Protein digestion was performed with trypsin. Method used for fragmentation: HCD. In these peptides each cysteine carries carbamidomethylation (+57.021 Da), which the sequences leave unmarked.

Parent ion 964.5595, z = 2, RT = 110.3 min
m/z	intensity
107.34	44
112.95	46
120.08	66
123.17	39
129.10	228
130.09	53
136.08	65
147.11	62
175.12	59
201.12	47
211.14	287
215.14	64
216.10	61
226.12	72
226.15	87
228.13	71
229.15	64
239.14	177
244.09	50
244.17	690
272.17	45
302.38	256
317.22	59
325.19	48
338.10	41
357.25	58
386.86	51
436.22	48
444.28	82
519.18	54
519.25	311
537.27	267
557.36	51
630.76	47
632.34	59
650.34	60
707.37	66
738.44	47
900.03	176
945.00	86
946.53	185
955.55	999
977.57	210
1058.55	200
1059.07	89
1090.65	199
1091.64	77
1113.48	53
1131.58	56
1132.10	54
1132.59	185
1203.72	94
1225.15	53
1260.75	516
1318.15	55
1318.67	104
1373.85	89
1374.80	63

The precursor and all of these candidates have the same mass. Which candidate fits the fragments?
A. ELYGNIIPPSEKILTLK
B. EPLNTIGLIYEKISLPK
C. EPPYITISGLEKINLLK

B: EPLNTIGLIYEKISLPK.

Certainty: secure
Peak labels:
- 129.10: y1-H2O
- 130.09: y1-NH3
- 136.08: imm Y
- 147.11: y1
- 201.12: int(IS)
- 211.14: int(PL)
- 215.14: int(TI)
- 216.10: int(NT)
- 226.15: y2-H2O
- 228.13: int(LN)
- 244.17: y2
- 325.19: int(PLN)
- 357.25: y3
- 436.22: b4-H2O
- 444.28: y4
- 537.27: b5-H2O
- 557.36: y5
- 650.34: b6-H2O
- 707.37: b7-H2O
- 900.03: y16 2+
- 955.55: precursor-H2O 2+
- 977.57: y8
- 1090.65: y9
- 1203.72: y10
- 1260.75: y11
- 1373.85: y12